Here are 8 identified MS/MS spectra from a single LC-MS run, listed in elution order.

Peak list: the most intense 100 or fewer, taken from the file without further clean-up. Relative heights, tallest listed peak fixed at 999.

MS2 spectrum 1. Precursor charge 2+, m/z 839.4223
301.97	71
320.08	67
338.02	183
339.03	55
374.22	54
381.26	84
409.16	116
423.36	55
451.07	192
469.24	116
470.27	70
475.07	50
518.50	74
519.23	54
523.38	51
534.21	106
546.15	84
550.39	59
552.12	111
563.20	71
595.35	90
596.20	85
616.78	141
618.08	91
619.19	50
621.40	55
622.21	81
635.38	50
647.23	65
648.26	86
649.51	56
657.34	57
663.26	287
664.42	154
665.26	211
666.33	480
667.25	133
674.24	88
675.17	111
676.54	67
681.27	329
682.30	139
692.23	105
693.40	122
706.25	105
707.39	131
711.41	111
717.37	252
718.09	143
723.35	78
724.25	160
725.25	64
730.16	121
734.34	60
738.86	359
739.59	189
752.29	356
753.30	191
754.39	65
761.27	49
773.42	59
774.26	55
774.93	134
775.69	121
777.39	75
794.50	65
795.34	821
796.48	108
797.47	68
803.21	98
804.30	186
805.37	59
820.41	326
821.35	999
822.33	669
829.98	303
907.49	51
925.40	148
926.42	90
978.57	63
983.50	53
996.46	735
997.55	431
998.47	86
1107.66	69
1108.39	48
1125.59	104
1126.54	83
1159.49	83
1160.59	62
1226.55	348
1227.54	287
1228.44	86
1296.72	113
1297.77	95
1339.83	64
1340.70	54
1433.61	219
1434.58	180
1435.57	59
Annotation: 381.26 y3 +HPK; 752.29 y6 +PHH; 996.46 y8 +PF; 1125.59 y9 +E; 563.20 y9^2; 1226.55 y10 +T; 738.86 y12^2 +HI; 338.02 b3 +AEH; 451.07 b4 +I; 552.12 b5 +T; 681.27 b6 +E; 925.40 b8 +PF; 1159.49 b10 +PH; 1433.61 b12 +HH; 734.34 y6-H2O; 1108.39 y9-NH3; 320.08 b3-H2O; 534.21 b5-H2O; 663.26 b6-H2O; 907.49 b8-H2O; 829.98 precursor-H2O^2; 664.42 b6-H2O+i; 682.30 b6+i; 753.30 y6+i; 926.42 b8+i; 997.55 y8+i; 1126.54 y9+i; 1160.59 b10+i; 1227.54 y10+i; 1434.58 b12+i
Rank 1: AEHITEPFPHHHPK via the M+1 peak
Confidence: firm, 99%

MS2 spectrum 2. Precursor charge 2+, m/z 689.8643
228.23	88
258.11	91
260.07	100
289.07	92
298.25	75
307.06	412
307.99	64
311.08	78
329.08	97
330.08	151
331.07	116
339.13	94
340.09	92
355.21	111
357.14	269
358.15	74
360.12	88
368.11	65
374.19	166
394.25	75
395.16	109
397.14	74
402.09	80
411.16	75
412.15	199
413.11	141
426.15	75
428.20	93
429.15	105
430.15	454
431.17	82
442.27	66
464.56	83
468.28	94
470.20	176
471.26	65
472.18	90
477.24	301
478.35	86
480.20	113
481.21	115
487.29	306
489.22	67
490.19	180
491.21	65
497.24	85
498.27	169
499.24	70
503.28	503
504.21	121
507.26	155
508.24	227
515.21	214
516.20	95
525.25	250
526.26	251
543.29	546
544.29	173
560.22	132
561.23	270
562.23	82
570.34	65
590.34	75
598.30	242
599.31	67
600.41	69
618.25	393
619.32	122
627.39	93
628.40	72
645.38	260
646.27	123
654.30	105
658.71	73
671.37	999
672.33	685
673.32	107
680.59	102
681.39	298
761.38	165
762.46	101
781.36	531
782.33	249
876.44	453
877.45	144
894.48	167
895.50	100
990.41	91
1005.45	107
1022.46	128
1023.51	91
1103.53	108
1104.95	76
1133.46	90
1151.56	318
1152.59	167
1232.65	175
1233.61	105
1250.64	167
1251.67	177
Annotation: 503.28 y4; 618.25 y5 +N[Deamidated]; 781.36 y6 +Y; 894.48 y7 +I; 1022.46 y8 +Q; 1151.56 y9 +E; 1250.64 y10 +V; 228.23 b2 +KV; 357.14 b3 +E; 598.30 b5 +QI; 761.38 b6 +Y; 876.44 b7 +N[Deamidated]; 990.41 b8 +N; 1103.53 b9 +I; 1232.65 b10 +E; 258.11 y2-H2O; 600.41 y5-H2O; 1005.45 y8-NH3; 339.13 b3-H2O; 468.28 b4-NH3; 570.34 a5; 358.15 b3+i; 504.21 y4+i; 599.31 b5+i; 619.32 y5+i; 762.46 b6+i; 782.33 y6+i; 895.50 y7+i; 1023.51 y8+i; 1152.59 y9+i
Rank 1: KVEQIYN[Deamidated]NIEK
Confidence: good, 95%

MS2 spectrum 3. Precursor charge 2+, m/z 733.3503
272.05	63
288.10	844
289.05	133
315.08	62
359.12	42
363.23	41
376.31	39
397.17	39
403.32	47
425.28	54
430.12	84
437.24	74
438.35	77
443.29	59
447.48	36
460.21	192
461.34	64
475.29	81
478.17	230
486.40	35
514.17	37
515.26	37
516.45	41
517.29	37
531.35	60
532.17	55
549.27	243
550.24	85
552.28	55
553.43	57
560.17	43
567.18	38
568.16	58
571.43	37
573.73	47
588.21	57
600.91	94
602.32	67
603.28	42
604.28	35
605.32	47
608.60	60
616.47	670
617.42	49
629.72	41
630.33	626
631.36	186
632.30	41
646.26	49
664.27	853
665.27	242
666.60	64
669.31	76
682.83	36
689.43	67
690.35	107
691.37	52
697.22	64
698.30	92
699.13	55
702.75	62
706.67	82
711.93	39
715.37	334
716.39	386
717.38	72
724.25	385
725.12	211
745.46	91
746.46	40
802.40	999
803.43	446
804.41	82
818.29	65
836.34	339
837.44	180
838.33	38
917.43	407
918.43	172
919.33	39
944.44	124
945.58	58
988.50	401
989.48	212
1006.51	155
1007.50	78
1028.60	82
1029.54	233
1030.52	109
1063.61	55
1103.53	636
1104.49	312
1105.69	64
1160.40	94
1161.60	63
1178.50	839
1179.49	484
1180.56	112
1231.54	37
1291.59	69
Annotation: 288.10 y2 +IR; 403.32 y3 +D; 630.33 y6 +GIG; 745.46 y7 +D; 802.40 y8 +G; 917.43 y9 +N[Deamidated]; 988.50 y10 +A; 1103.53 y11 +D; 552.28 y11^2; 1231.54 y12 +K; 616.47 y12^2; 363.23 b3 +SFK; 478.17 b4 +D; 549.27 b5 +A; 664.27 b6 +N[Deamidated]; 836.34 b8 +GD; 1006.51 b10 +GI; 1178.50 b12 +GD; 1291.59 b13 +I; 443.29 y4-NH3; 646.26 b6-H2O; 818.29 b8-H2O; 1160.40 b12-H2O; 460.21 y4 or b4-H2O; 724.25 precursor-H2O^2; 550.24 b5+i; 631.36 y6+i; 665.27 b6+i; 746.46 y7+i; 803.43 y8+i; 837.44 b8+i; 918.43 y9+i; 989.48 y10+i; 1007.50 b10+i; 1104.49 y11+i; 1179.49 b12+i
Rank 1: SFKDAN[Deamidated]GDGIGDIR
Confidence: firm, 99%

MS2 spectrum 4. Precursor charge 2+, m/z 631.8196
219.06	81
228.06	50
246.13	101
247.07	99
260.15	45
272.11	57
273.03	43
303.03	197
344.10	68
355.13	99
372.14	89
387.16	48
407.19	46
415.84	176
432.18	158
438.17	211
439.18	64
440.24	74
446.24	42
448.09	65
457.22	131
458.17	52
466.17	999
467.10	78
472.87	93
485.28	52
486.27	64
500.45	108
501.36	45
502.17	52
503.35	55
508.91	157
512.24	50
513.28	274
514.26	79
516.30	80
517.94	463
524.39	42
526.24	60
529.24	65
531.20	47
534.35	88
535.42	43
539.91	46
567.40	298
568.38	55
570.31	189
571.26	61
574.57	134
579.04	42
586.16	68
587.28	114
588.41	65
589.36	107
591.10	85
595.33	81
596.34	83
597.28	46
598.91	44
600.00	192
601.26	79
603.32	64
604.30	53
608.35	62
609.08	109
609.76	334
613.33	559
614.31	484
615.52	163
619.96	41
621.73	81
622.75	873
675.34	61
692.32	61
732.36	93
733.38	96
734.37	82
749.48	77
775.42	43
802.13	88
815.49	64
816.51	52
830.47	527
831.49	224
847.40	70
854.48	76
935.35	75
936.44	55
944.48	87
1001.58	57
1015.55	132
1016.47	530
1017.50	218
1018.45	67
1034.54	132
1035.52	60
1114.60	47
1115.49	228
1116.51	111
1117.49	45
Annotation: 513.28 y5; 570.31 y6 +G; 733.38 y7 +Y; 830.47 y8 +P; 415.84 y8^2; 944.48 y9 +N; 472.87 y9^2; 1015.55 y10 +A; 1114.60 y11 +V; 432.18 b4; 529.24 b5 +P; 692.32 b6 +Y; 749.48 b7 +G; 512.24 b5-NH3; 675.34 b6-NH3; 732.36 b7-NH3; 219.06 a2; 622.75 precursor-H2O^2; 514.26 y5+i; 571.26 y6+i; 831.49 y8+i
Rank 1: FVANPYGPPGSR via the M+1 peak
Confidence: firm, 99%

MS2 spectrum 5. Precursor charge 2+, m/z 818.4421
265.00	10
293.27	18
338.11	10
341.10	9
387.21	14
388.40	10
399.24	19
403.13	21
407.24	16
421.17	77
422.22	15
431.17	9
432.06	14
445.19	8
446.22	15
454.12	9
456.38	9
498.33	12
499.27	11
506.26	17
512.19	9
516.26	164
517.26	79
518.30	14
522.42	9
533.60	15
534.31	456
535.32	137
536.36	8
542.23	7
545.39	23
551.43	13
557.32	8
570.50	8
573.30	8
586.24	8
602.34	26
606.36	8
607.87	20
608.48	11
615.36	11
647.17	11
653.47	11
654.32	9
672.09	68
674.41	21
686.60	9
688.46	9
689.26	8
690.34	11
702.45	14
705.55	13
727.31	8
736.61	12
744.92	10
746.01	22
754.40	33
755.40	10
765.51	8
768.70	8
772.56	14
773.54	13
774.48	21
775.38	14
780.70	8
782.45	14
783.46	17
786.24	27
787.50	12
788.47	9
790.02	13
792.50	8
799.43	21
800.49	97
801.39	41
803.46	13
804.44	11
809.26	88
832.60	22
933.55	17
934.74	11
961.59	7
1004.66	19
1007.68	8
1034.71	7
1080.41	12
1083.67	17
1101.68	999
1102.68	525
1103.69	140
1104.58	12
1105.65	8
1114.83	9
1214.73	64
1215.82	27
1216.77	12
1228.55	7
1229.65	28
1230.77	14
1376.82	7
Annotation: 545.39 y5; 832.60 y8 +SAE; 1101.68 y11 +PAT; 1214.73 y12 +I; 607.87 y12^2; 672.09 y13^2 +K; 421.17 b3 +YEK; 534.31 b4 +I; 403.13 b3-H2O; 516.26 b4-H2O; 809.26 precursor-H2O^2; 422.22 b3+i; 535.32 b4+i; 1102.68 y11+i; 1215.82 y12+i
Rank 1: YEKIPATSAESAVIR via the M+1 peak
Confidence: firm, 99%

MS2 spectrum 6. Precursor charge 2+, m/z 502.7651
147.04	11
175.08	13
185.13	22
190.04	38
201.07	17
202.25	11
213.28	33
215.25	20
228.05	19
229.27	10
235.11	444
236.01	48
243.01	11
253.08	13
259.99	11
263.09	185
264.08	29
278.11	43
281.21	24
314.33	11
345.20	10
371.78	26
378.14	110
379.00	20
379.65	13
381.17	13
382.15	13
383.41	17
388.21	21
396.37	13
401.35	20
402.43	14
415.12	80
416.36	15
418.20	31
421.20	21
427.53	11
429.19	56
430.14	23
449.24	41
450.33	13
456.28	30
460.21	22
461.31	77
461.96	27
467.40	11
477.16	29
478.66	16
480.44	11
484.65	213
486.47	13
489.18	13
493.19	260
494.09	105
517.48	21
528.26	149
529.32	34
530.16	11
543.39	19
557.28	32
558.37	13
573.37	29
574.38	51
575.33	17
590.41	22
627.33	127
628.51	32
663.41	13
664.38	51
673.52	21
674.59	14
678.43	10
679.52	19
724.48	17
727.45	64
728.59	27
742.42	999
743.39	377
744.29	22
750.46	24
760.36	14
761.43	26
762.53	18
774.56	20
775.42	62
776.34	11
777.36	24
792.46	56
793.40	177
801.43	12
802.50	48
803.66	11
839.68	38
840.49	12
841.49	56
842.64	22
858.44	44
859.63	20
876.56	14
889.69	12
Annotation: 278.11 y2 +MK; 415.12 y3 +H; 528.26 y4 +L; 627.33 y5 +V; 742.42 y6 +D; 841.49 y7 +V; 263.09 b2 +YV; 378.14 b3 +D; 477.16 b4 +V; 590.41 b5 +L; 727.45 b6 +H; 858.44 b7 +M; 235.11 a2; 449.24 a4; 379.00 b3+i; 529.32 y4+i; 628.51 y5+i; 728.59 b6+i; 743.39 y6+i; 842.64 y7+i; 859.63 b7+i
Rank 1: YVDVLHMK
Confidence: firm, 99%

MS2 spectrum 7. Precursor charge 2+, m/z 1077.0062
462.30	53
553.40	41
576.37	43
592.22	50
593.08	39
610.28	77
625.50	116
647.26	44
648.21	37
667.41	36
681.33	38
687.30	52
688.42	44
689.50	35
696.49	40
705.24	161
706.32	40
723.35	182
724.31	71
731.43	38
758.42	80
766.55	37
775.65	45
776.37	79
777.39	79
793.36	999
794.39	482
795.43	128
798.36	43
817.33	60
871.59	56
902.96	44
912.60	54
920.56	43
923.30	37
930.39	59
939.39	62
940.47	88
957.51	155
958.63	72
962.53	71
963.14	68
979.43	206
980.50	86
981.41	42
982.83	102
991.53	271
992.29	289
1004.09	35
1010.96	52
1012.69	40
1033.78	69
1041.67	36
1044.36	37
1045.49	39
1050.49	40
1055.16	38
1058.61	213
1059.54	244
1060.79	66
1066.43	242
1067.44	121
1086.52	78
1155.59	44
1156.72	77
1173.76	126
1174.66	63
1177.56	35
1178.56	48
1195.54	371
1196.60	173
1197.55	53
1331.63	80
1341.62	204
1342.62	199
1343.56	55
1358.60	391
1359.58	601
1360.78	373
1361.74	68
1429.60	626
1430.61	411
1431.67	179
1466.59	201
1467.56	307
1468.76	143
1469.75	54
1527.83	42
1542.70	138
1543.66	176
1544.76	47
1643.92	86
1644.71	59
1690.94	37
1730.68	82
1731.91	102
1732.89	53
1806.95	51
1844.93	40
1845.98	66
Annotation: 462.30 y4; 793.36 y7 +PAY; 979.43 y8 +W; 1066.43 y9 +S; 1195.54 y10 +E; 1358.60 y11 +Y; 1429.60 y12 +A; 1542.70 y13 +I; 1643.92 y14 +T; 1730.68 y15 +S; 1844.93 y16 +N; 991.53 y17^2 +H; 610.28 b6; 723.35 b7 +I; 957.51 b9 +AY; 1086.52 b10 +E; 1359.58 b12 +SW; 1527.83 b14 +PA; 1177.56 y10-H2O; 1178.56 y10-NH3; 592.22 b6-H2O; 705.24 b7-H2O; 939.39 b9-H2O; 940.47 b9-NH3; 1155.59 b11-H2O; 1341.62 b12-H2O; 1331.63 a12; 724.31 b7+i; 958.63 b9+i; 980.50 y8+i; 1196.60 y10+i; 1360.78 b12+i; 1430.61 y12+i
Rank 1: LGHNSTIAYESWPAYDEAK via the M+1 peak
Confidence: firm, 99%

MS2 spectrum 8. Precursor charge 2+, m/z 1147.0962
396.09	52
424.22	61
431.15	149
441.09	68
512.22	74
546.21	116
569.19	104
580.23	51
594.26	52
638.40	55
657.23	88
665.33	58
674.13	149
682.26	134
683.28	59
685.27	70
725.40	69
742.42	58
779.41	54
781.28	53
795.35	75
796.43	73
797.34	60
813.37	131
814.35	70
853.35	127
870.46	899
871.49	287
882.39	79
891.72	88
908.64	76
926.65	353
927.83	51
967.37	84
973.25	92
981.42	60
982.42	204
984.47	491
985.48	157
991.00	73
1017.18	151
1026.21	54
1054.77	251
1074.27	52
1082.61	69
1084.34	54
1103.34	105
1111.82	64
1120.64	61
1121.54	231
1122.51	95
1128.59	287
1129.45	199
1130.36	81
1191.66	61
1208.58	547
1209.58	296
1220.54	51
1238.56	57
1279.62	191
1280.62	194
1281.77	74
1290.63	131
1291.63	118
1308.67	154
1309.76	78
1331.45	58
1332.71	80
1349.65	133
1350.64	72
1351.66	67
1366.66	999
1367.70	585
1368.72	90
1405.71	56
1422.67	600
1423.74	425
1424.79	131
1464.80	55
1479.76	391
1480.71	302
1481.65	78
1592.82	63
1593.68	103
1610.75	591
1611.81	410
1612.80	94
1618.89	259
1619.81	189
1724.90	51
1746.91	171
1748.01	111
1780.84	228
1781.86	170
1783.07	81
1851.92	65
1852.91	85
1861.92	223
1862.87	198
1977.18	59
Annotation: 431.15 y4; 546.21 y5 +D; 870.46 y8 +PVQ; 984.47 y9 +N; 1121.54 y10 +H; 1208.58 y11 +S; 1279.62 y12 +A; 1366.66 y13 +S; 1479.76 y14 +I; 1610.75 y15 +M; 1780.84 y17 +GI; 1851.92 y18 +A; 926.65 y18^2; 1026.21 y20^2 +AQ; 1054.77 y21^2 +G; 441.09 b5; 512.22 b6 +A; 569.19 b7 +G; 682.26 b8 +I; 813.37 b9 +M; 1308.67 b14; 1422.67 b15 +N; 1618.89 b17 +PV; 1746.91 b18 +Q; 1861.92 b19 +D; 657.23 y6-NH3; 967.37 y9-NH3; 1191.66 y11-NH3; 1349.65 y13-NH3; 1592.82 y15-H2O; 1593.68 y15-NH3; 424.22 b5-NH3; 665.33 b8-NH3; 795.35 b9-H2O; 1290.63 b14-H2O; 1405.71 b15-NH3; 1280.62 a14; 853.35 y8-NH3 or y16-H2O^2; 1017.18 b21^2 or y20-H2O^2; 683.28 b8+i; 814.35 b9+i; 871.49 y8+i; 985.48 y9+i; 1122.51 y10+i; 1209.58 y11+i; 1309.76 b14+i; 1350.64 y13-NH3+i; 1367.70 y13+i; 1423.74 b15+i; 1480.71 y14+i; 1611.81 y15+i; 1619.81 b17+i; 1748.01 b18+i; 1781.86 y17+i; 1852.91 y18+i; 1862.87 b19+i
Rank 1: ALGAQAGIMISASHNPVQDNGIK via the M+1 peak
Confidence: good, 95%

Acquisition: Sample source (organism): Thermaerobacillus caldiproteolyticus. Sample details: strain: 1A02591; material: culture supernatant (secretome); medium: casein medium (0.3% casein, 0.2% yeast extract, artificial seawater, pH 7.5); time: 12 h growth at 55°C; extract: TCA/acetone precipitated proteins, trypsin digest; genome: JAEILW000000000. The digesting enzyme was trypsin. Acquisition: CID on LTQ Orbitrap Elite. MS2 resolution: low (0.5 m/z tolerance).